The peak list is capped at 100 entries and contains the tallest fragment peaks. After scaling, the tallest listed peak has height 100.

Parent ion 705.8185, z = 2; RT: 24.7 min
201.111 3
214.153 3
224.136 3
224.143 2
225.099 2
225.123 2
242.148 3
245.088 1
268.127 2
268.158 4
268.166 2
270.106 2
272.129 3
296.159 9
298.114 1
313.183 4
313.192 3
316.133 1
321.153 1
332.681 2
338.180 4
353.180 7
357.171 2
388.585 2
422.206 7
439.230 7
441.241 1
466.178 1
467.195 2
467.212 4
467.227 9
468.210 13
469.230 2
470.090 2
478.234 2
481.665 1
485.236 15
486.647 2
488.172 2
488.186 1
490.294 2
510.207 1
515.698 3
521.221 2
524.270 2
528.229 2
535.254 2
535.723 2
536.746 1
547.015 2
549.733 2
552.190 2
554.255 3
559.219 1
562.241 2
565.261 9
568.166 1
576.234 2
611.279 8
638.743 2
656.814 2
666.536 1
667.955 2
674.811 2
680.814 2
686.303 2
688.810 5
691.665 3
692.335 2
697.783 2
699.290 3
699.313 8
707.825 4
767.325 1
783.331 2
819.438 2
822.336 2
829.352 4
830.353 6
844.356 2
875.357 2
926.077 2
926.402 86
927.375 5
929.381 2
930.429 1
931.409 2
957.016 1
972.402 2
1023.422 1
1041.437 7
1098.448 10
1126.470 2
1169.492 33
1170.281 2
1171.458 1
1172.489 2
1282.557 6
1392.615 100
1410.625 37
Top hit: QLAGDPMSGDTYR
How sure: almost certain
Lower-ranked matches: none found
Modified residues: none; Molecular formula: C58H91N17O22S; Error: -1.5 ppm; Explained intensity: 55%; Cleavages seen: 10 of 12; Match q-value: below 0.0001; Stretches of unproven order: M7-S8, Y12-R13
Ions assigned:
338.180  y2
439.230  y3
554.255  y4
611.279  y5
829.352  y7
926.402  y8
1041.437  y9
521.221  y9++
1098.448  y10
549.733  y10++
1169.492  y11
1282.557  y12
242.148  b2
313.183  b3
485.236  b5
972.402  b10
321.153  y2-NH3
422.206  y3-NH3
1023.422  y9-H2O
576.234  y11-H2O++
224.136  b2-H2O
225.123  b2-NH3
296.159  b3-NH3
353.180  b4-NH3
467.227  b5-H2O
468.210  b5-NH3
565.261  b6-NH3
783.331  b8-NH3
214.153  a2
1410.625  precursor
270.106  int. GDP
316.133  int. PMS

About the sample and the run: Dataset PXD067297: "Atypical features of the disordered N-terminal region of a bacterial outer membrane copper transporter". The sample was sourced from Caulobacter vibrioides NA1000. Experimental condition: strain: NA1000; medium: PYE. Proteins were digested with trypsin. Acquired on timsTOF Pro.